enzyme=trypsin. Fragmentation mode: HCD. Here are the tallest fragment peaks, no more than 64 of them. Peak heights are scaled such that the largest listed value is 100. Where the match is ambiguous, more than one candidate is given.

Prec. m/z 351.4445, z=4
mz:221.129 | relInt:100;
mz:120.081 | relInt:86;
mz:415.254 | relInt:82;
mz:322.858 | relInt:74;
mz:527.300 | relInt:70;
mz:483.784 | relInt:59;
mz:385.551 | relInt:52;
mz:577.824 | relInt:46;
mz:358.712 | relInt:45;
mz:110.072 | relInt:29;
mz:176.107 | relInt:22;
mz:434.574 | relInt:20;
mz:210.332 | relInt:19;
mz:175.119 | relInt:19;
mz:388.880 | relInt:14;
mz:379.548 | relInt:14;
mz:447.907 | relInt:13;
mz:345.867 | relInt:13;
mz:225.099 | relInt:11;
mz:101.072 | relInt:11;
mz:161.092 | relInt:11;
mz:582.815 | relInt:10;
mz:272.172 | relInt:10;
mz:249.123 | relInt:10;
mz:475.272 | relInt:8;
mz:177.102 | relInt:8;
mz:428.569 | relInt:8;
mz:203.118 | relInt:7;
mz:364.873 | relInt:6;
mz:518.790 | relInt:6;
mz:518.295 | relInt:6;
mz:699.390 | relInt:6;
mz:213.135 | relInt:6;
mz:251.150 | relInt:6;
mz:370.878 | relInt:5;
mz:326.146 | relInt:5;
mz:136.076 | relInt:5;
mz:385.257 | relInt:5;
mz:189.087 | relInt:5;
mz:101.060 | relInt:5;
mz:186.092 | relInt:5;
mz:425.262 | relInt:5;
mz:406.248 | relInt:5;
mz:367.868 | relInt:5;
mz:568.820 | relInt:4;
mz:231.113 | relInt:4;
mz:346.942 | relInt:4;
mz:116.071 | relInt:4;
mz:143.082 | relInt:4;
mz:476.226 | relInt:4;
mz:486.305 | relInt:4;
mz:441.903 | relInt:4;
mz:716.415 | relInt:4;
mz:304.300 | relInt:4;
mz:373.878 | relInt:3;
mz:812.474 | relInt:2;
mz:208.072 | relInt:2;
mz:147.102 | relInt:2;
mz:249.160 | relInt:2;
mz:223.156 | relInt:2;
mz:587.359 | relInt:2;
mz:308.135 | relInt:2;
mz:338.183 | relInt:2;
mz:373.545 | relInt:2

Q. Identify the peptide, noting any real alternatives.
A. TFTSHLSQGLRR
Est. probability: 99%

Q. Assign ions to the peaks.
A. Imm-Q = 101.07, Imm-H = 110.07, Imm-F = 120.08, internal TS-CO = 161.09, y1 = 175.12, internal TS = 189.09, a2 = 221.13, internal HL-CO = 223.16, internal SH = 225.10, b2-H2O = 231.11, b2 = 249.12, internal HL = 251.15, internal TSH-H2O = 308.14, y8+++ = 322.86, internal TSH = 326.15, internal SHL = 338.18, precursor-H2O++++ = 346.94, y6++ = 358.71, y10+++ = 385.55, y7-H2O++ = 406.25, y7++ = 415.25, y11+++ = 434.57, y8-NH3++ = 475.27, y8++ = 483.78, y9-H2O++ = 518.30, y9-NH3++ = 518.79, y9++ = 527.30, y10-H2O++ = 568.82, y10++ = 577.82, y6-NH3 = 699.39, y6 = 716.42, y7-NH3 = 812.47

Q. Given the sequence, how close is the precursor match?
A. By calculation the m/z is 351.4442, which means an error of +0.9 ppm.

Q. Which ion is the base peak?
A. Peak m/z 221.129 -> a2: the first 2 residues (TF), charge 1+, minus CO.